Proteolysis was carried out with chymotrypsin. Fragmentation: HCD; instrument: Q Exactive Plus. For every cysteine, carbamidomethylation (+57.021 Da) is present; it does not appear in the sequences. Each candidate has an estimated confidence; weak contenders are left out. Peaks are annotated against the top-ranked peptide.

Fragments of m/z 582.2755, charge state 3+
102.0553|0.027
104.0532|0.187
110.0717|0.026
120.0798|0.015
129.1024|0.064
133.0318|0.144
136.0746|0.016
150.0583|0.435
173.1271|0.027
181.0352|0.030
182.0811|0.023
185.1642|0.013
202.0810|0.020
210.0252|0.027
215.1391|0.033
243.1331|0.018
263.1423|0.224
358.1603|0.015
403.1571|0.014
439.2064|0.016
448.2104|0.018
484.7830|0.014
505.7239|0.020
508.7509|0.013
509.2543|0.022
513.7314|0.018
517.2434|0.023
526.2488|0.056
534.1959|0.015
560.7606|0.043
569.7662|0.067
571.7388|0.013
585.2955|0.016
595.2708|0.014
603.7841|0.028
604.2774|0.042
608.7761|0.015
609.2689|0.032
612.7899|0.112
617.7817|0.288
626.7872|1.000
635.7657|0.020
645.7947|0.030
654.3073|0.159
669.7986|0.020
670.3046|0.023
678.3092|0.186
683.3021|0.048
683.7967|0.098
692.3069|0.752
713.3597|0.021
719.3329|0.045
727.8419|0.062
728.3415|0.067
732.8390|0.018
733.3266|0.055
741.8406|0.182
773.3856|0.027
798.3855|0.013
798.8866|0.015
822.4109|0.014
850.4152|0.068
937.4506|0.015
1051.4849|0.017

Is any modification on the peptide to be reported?
Nope.

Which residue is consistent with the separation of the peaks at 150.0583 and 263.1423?
Peak-to-peak difference 113.0840; matches leucine or isoleucine (L/I), residue mass 113.0841.

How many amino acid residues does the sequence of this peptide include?
Its length is 15 residues.

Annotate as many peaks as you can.
ion	m/z
y1	150.0583
y2	263.1423
b2	243.1331
b3	358.1603
b5	585.2955
b6	713.3597
b7	850.4152
b8	937.4506
b9	1051.4849
b9++	526.2488
b10++	569.7662
b11++	626.7872
b12++	692.3069
b13++	741.8406
b14++	798.3855
b9-H2O++	517.2434
b10-H2O++	560.7606
b11-H2O++	617.7817
b12-H2O++	683.3021
b12-NH3++	683.7967
b13-H2O++	732.8390
b13-NH3++	733.3266
a2	215.1391
int SN	202.0810
int SNSN	403.1571
int RQHS	509.2543
E immonium	102.0553
M immonium	104.0532
H immonium	110.0717
b14++ M+1	798.8866

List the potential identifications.
LEDARQHSNSNMVIM
How sure: very strong

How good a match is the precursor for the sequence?
m/z (calc) = 582.2750; error = +0.8 ppm.

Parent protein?
Ras-related protein Rab-2A (RAB2A, P61019), residues 101 to 115.